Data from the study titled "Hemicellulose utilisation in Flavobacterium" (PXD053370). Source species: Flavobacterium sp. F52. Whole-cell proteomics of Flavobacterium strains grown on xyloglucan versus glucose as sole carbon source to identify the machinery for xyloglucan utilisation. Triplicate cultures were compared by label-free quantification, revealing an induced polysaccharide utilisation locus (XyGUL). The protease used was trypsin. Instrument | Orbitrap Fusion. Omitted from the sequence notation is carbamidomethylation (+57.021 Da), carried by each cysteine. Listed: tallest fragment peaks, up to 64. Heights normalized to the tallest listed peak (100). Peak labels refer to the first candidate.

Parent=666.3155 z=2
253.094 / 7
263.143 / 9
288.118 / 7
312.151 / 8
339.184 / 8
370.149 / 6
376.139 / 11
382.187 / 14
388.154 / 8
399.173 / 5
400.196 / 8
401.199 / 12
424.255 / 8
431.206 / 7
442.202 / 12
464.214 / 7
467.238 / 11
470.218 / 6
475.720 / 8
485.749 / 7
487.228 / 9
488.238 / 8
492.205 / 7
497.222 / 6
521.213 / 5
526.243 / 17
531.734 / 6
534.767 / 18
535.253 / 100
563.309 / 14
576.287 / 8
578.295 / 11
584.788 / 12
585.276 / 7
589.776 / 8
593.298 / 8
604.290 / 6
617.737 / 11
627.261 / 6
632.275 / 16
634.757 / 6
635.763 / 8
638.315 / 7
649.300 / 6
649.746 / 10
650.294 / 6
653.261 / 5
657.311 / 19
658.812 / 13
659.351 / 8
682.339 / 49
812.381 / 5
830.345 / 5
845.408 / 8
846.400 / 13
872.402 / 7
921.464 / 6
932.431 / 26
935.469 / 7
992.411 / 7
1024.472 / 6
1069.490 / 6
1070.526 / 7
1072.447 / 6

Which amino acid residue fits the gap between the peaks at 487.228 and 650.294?
They sit 163.066 apart, and that matches tyrosine (Y) (residue mass 163.063).

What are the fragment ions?
682.339 y5 | 845.408 y6 +Y | 932.431 y7 +S | 1069.490 y8 +H | 535.253 y8++ | 584.788 y9++ +V | 263.143 b2 +YV | 400.196 b3 +H | 487.228 b4 +S | 650.294 b5 +Y | 431.206 y3-NH3 | 526.243 y8-H2O++ | 382.187 b3-H2O | 632.275 b5-H2O | 657.311 p-H2O++

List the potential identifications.
* YVHSYPHSWR, probability 0.99

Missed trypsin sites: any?
Missed cleavages: none.